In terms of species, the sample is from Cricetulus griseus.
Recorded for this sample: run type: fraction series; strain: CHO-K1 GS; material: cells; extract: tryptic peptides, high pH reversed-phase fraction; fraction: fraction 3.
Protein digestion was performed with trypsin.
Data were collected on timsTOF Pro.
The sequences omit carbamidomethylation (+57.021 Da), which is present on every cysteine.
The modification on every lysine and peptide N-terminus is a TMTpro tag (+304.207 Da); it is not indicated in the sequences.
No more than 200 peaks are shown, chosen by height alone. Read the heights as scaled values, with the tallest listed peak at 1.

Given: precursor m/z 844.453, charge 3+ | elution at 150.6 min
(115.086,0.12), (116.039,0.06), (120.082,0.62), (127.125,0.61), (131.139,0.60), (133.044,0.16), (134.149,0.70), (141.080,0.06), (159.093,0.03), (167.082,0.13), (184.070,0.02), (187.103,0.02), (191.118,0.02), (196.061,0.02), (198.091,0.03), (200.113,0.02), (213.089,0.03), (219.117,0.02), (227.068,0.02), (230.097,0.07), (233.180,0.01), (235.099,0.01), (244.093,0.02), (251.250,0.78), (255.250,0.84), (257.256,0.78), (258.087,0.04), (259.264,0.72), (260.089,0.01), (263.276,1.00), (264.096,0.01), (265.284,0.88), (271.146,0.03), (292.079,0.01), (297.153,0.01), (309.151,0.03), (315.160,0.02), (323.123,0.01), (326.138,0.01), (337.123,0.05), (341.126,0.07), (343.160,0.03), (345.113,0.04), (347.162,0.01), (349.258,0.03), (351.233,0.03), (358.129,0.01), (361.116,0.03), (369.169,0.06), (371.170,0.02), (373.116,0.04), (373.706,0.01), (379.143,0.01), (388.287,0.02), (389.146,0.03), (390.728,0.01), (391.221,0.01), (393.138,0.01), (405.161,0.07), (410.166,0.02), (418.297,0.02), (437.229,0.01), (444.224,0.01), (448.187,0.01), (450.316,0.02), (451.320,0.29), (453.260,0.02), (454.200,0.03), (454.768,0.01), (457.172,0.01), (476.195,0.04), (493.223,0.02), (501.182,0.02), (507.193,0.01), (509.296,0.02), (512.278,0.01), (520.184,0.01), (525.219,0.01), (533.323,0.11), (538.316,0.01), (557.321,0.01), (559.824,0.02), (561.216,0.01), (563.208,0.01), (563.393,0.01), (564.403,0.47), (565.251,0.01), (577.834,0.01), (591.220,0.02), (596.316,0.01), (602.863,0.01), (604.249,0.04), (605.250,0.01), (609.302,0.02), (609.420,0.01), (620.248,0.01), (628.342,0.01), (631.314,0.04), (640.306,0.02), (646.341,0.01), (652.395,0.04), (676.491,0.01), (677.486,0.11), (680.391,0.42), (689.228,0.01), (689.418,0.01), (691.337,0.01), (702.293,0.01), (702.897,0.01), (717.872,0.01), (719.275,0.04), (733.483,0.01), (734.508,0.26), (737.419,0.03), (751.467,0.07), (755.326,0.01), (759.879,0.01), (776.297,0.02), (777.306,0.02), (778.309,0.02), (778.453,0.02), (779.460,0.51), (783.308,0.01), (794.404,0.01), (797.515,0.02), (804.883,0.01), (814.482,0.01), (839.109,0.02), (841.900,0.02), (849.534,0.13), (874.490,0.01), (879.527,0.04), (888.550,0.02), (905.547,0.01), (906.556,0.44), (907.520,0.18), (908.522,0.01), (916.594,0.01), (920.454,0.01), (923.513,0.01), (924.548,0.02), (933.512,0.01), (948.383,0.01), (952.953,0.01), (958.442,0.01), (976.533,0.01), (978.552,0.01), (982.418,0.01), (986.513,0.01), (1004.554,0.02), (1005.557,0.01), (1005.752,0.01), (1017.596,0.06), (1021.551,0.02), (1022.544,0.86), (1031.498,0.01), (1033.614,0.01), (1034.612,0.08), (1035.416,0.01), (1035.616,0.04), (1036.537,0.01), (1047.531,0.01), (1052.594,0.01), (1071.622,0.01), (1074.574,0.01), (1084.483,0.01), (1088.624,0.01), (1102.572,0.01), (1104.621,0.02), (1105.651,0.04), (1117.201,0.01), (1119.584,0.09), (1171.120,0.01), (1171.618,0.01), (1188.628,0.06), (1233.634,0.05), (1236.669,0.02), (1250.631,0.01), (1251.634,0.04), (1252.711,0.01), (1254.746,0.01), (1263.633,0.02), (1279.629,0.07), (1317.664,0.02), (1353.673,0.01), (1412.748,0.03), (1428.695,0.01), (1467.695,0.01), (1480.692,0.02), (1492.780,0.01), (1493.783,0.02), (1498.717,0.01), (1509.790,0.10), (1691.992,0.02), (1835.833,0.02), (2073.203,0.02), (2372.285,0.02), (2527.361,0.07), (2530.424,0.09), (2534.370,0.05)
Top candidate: LDFVQDPCFAQGDGLIK
Confidence: very strong, 99%
Not ruled out: none
Modifications: only the fixed ones; Monoisotopic mass: 2530.3387 Da; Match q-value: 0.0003; Measured neutral mass: 2530.337 Da; Stretches of unproven order: none
Peak assignments:
120.082,immonium F
127.125,reporter ion
131.139,reporter ion
133.044,immonium C(cam)
134.149,reporter ion
244.093,internal QD
343.160,internal VQD
373.116,internal DPC
379.143,internal CFA
405.161,internal PCF
418.297,b1
451.320,y1
476.195,internal PCFA
509.296,y7-NH3^2+
520.184,internal DPCF
533.323,b2
564.403,y2
604.249,internal PCFAQ
605.250,internal PCFAQ iso1
652.395,a3
677.486,y3
680.391,b3
734.508,y4
751.467,a4
779.460,b4
849.534,y5
879.527,a5
888.550,y6-H2O
906.556,y6
907.520,b5
908.522,b5 iso1
1017.596,y7-NH3
1022.544,b6
1034.612,y7
1035.616,y7 iso1
1088.624,y8-NH3
1102.572,b7-NH3
1105.651,y8
1251.634,a8
1252.711,y9
1279.629,b8
1412.748,y10
1492.780,y11-NH3
1493.783,y11-NH3 iso1
1509.790,y11